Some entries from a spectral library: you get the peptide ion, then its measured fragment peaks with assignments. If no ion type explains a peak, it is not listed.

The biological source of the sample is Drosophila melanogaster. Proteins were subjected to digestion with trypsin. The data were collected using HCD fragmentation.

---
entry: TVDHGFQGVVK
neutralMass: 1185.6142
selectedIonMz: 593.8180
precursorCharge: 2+
peaks:
  101.072: 88  # imm Q
  110.072: 350  # imm H
  120.081: 214  # imm F
  129.103: 746  # y1-H2O
  130.087: 473  # y1-NH3
  147.113: 1000  # y1
  173.129: 908  # a2
  201.124: 401  # b2
  228.172: 81  # y2-H2O
  246.182: 387  # y2
  285.157: 179  # int. QGV
  402.274: 115  # y4
  425.217: 144  # a4
  436.244: 218  # y8^2+
  453.210: 108  # b4
  493.759: 140  # y9^2+
  510.233: 82  # b5
  657.300: 75  # b6
  677.400: 89  # y6
  734.423: 480  # y7
  785.359: 92  # b7
  842.383: 412  # b8
  871.482: 192  # y8
  913.453: 111  # a9
  941.451: 366  # b9
  986.509: 285  # y9
  1040.523: 123  # b10
Chance of being right: 99%

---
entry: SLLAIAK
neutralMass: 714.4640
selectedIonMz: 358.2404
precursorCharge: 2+
peaks:
  129.103: 381  # y1-H2O
  130.087: 41  # y1-NH3
  147.114: 136  # y1
  173.129: 1000  # a2
  199.182: 57  # int. LL-CO
  200.140: 54  # y2-H2O
  201.124: 208  # b2
  218.151: 273  # y2
  227.177: 18  # int. LL
  256.167: 29  # int. AIA
  298.214: 112  # int. LLA
  331.235: 128  # y3
  369.251: 41  # int. LAIA
  402.272: 174  # y4
  515.358: 438  # y5
  628.444: 19  # y6
Chance of being right: 99%